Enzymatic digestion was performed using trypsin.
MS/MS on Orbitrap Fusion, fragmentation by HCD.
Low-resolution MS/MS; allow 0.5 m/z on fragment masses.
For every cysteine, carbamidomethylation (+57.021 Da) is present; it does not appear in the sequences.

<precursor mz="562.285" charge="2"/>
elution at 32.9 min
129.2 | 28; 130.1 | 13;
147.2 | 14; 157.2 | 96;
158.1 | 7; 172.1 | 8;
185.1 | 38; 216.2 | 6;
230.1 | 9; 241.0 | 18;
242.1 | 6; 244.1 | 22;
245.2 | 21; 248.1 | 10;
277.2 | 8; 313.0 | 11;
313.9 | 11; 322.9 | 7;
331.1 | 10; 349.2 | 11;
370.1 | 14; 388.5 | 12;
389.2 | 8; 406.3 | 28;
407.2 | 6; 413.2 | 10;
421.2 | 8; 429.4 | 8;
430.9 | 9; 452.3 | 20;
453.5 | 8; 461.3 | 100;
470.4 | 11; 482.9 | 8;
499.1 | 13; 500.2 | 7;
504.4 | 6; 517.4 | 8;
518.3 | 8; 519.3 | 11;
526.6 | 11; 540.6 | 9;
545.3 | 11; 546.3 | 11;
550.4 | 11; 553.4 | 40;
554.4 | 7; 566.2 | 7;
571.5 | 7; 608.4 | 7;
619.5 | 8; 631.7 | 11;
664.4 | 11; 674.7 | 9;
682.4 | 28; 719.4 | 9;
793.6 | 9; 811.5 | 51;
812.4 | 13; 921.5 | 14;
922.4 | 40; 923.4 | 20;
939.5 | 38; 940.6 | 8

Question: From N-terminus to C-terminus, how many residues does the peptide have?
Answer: It contains 10 residues.

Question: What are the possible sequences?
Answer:
- ALQEEFGTTK (high)

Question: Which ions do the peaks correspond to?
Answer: 129.2 (y1-H2O); 147.2 (y1); 157.2 (a2); 185.1 (b2); 248.1 (y2); 277.2 (y5++); 349.2 (y3); 389.2 (y4-NH3); 406.3 (y4); 407.2 (y4 M+1); 461.3 (y8-H2O++); 470.4 (y8++); 571.5 (b5); 664.4 (y6-H2O); 682.4 (y6); 811.5 (y7); 812.4 (y7 M+1); 921.5 (y8-H2O); 939.5 (y8); 940.6 (y8 M+1)

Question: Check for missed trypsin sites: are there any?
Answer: Zero.

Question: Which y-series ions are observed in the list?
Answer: y1, y2, y3, y4, y5, y6, y7 and y8.